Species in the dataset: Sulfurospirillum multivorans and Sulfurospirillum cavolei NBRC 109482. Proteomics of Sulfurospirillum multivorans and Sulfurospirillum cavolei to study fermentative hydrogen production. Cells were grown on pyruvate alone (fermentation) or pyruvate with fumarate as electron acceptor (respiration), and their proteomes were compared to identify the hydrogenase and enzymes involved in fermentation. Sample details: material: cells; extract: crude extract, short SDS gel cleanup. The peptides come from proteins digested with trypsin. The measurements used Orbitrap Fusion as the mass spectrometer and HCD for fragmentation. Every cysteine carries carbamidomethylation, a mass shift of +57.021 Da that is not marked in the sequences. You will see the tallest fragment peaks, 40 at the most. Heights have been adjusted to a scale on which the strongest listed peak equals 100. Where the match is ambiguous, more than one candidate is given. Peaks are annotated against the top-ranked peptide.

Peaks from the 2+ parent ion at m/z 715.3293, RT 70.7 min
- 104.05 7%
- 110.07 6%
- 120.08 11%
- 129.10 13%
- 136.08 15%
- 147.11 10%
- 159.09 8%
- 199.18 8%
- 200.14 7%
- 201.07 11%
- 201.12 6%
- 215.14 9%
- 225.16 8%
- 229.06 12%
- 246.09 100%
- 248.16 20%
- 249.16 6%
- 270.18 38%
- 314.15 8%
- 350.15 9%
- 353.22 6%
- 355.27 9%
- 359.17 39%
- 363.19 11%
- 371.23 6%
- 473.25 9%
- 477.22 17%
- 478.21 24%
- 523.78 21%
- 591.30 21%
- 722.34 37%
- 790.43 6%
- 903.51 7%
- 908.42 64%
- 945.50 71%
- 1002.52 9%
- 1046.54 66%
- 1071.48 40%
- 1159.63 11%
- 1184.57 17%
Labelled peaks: 147.11 (y_1) | 248.16 (y_2) | 363.19 (y_3) | 478.21 (y_4) | 591.30 (y_5) | 722.34 (y_6) | 908.42 (y_7) | 1071.48 (y_8) | 1184.57 (y_9) | 246.09 (b_2) | 359.17 (b_3) | 129.10 (y_1-H2O) | 229.06 (b_2-NH3) | 350.15 (internal YW) | 104.05 (immonium M) | 136.08 (immonium Y) | 159.09 (immonium W)
Shortlist:
  MNLYWMIDDTK 99%
Modifications: none | Theoretical neutral mass: 1428.6418 Da | Precursor mass error: +1.6 ppm | Share of listed intensity explained: 55% | Cleavages seen: 9 of 10 | Protein: Probable cytosol aminopeptidase (pepA, A0AA86AL99) | Protein positions: 472-482 | Taxon: Sulfurospirillum multivorans | Precursor neutral mass: 1428.644 Da